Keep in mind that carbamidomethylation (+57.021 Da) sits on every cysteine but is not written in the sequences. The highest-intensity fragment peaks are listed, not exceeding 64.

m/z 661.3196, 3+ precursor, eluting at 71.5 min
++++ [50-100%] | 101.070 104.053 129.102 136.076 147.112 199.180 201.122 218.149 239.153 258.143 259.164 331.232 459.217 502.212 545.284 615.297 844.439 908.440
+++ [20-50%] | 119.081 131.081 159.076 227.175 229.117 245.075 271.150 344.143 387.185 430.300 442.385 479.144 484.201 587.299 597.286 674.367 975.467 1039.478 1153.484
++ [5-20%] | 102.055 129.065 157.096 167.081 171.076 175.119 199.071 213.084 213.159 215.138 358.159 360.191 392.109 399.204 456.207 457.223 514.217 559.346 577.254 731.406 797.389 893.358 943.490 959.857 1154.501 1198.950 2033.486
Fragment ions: y1 +K 147.112 | y2 +A 218.149 | y3 +L 331.232 | y4 +V 430.300 | y5 +E 559.346 | y6 +D 674.367 | y8 +SM(+15.99) 908.440 | y9 +M 1039.478 | b2 +TG 159.076 | b3 +V 258.143 | b4 +E 387.185 | b5 +D 502.212 | b6 +I 615.297 | y1-H2O 129.102 | y2-NH3 201.122 | y8-CH4SO 844.439 | b5-H2O 484.201 | b6-H2O 597.286 | a2 131.081 | a6 587.299 | internal GV 157.096 | internal IV 213.159 | internal VE 229.117 | internal ED 245.075 | internal VED 344.143 | internal EDI 358.159 | internal M(+15.99)DE 392.109 | internal SM(+15.99)DE 479.144 | imm(Q) 101.070 | imm(E) 102.055 | imm(M) 104.053
Assignment: TGVEDIVTQMSM(+15.99)DEVLAK
Confidence in the match: 98%
Also possible: none
Modifications: oxidation on M12 | Elemental formula: C82H140N20O32S2 | Precursor error: -0.7 ppm | Bonds covered: 13 of 17 | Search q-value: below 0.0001 | Order taken from the database: T1-G2, V7-Q9, S11-M12

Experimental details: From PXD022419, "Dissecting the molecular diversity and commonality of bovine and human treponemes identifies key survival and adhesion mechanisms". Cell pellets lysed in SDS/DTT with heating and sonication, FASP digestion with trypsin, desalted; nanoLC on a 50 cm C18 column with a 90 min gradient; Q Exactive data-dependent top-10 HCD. Protease: trypsin. Analysis was carried out on Q Exactive.